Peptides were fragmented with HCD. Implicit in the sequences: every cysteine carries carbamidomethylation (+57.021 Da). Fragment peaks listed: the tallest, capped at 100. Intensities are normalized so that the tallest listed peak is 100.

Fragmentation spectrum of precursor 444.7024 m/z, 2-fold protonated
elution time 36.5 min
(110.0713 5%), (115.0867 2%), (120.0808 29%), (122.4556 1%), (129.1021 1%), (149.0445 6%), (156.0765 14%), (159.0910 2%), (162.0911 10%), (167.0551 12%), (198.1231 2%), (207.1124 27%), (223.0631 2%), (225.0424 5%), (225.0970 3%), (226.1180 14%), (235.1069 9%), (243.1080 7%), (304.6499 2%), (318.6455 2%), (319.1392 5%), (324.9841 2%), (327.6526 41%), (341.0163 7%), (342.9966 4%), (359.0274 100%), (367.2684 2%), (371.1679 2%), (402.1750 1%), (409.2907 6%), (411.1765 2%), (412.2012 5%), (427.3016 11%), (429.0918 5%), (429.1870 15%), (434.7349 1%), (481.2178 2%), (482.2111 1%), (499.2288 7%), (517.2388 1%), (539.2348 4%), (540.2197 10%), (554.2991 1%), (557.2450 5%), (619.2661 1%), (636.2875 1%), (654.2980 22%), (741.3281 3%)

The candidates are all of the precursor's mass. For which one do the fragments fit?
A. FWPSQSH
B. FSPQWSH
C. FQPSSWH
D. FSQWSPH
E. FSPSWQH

B, that is, FSPQWSH.

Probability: 99%
Peaks accounted for: 110.0713 = immonium H, 120.0808 = immonium F, 156.0765 = y1, 159.0910 = immonium W, 198.1231 = PQ-CO internal, 207.1124 = a2, 225.0970 = y2-H2O, 226.1180 = PQ internal, 235.1069 = b2, 243.1080 = y2, 318.6455 = y5-H2O++, 319.1392 = y5-NH3++, 327.6526 = y5++, 371.1679 = y6++, 402.1750 = QWS internal, 411.1765 = y3-H2O, 429.1870 = y3, 499.2288 = SPQW internal, 539.2348 = y4-H2O, 540.2197 = y4-NH3, 557.2450 = y4, 636.2875 = y5-H2O, 654.2980 = y5, 741.3281 = y6